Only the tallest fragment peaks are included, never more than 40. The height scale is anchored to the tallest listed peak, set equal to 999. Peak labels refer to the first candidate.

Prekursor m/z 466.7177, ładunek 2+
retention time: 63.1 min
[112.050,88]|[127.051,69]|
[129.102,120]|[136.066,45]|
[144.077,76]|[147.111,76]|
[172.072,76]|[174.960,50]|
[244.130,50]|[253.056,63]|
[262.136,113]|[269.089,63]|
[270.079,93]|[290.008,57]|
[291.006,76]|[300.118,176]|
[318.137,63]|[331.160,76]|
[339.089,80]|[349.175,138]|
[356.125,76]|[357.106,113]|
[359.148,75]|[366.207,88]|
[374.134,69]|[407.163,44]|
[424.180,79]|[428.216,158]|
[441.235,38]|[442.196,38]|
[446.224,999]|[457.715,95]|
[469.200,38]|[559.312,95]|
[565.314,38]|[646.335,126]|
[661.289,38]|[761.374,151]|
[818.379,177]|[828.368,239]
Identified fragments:
mz,ion
129.102,y1-H2O
144.077,a2
147.111,y1
172.072,b2
244.130,y2-H2O
262.136,y2
269.089,b3-H2O
300.118,PSD internal
331.160,y3-H2O
349.175,y3
356.125,b4-H2O
357.106,b4-NH3
374.134,b4
428.216,y4-H2O
446.224,y4
457.715,precursor-H2O++
469.200,b5-H2O
559.312,y5
646.335,y6
761.374,y7
818.379,y8
Hits:
  NGDSIPSDK 99%
Molecular formula: C37H61N11O17
Monoisotopic mass: 931.4247 Da
Precursor mass error: -4.1 ppm
Bond coverage: 8 of 8
Measured neutral mass: 931.421 Da
Order not fixed by the main ion series: none

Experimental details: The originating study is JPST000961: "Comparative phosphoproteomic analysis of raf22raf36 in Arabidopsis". The sample derives from Arabidopsis thaliana. The digestion used trypsin. Analysis was carried out on TripleTOF 5600.